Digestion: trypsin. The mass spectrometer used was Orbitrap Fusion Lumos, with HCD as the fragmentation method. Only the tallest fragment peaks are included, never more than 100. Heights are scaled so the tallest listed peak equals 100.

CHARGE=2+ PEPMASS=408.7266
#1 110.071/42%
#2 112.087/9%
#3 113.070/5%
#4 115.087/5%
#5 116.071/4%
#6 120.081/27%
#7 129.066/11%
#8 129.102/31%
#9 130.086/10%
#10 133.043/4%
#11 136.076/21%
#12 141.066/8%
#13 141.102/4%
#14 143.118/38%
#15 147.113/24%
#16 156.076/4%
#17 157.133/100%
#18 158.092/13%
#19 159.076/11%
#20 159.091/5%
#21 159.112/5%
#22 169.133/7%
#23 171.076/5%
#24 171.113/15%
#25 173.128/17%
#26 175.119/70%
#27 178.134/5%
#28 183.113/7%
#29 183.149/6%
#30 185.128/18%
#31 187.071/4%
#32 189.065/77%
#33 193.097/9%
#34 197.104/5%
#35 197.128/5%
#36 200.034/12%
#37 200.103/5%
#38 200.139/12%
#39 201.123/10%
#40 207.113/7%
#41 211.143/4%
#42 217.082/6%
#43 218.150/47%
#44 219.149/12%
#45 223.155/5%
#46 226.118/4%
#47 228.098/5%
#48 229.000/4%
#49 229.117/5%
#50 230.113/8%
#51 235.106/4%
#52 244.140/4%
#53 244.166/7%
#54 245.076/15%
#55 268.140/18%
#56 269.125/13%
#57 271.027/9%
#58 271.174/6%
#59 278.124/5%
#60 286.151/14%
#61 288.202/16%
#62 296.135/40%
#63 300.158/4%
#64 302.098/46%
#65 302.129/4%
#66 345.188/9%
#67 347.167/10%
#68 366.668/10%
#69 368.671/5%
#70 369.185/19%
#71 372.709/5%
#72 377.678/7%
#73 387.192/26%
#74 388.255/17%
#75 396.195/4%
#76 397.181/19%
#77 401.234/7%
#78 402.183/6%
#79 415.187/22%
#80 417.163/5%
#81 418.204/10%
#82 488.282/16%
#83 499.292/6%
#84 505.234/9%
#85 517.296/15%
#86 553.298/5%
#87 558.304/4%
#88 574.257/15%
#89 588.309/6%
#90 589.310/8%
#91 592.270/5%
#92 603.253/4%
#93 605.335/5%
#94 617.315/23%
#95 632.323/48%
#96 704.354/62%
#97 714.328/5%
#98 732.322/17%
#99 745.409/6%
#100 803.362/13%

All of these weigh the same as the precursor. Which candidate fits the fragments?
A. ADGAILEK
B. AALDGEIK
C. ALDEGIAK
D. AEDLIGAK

C, peptide ALDEGIAK.

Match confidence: near certain
Ion assignments: 129.102 y1-H2O | 130.086 y1-NH3 | 147.113 y1 | 157.133 a2 | 185.128 b2 | 200.139 y2-H2O | 201.123 y2-NH3 | 218.150 y2 | 300.158 b3 | 302.098 int. DEG | 388.255 y4 | 499.292 y5-H2O | 517.296 y5 | 632.323 y6 | 745.409 y7